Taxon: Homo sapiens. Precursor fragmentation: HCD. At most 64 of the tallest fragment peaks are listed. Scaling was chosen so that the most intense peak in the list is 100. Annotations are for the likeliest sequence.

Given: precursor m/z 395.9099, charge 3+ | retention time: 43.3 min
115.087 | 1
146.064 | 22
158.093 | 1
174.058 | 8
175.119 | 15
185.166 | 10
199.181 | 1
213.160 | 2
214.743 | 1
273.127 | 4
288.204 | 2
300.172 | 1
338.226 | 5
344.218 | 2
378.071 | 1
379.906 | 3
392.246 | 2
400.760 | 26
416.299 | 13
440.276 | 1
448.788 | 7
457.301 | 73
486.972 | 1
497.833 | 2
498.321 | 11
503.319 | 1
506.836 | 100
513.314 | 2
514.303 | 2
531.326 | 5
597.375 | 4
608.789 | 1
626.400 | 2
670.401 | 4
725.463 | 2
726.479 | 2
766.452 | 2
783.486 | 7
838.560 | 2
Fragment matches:
mz,ion
175.12,y1+ +R
288.20,y2+ +I
416.30,y3+ +K
531.33,y4+ +D
344.22,y5++ +R
400.76,y6++ +L
457.30,y7++ +I
506.84,y8++ +V
338.23,y8+++
174.06,b1+ +[Acetyl]-M
273.13,b2+ +V
158.09,y1-NH3+
513.31,y4-H2O+
514.30,y4-NH3+
670.40,y5-NH3+
783.49,y6-NH3+
392.25,y6-NH3++
448.79,y7-NH3++
497.83,y8-H2O++
498.32,y8-NH3++
146.06,a1+
185.17,internal VI-CO
213.16,internal VI
Peptide: [Acetyl]-MVILRDKIR
P(correct): 0.99
Other contenders: none
Mods: acetylation on the N-terminus; Formula: C52H96N16O13S; Explained intensity: 93%; Cleavages seen: 8 of 8; Observed mass: 1184.708 Da; Residues the ladder does not order: none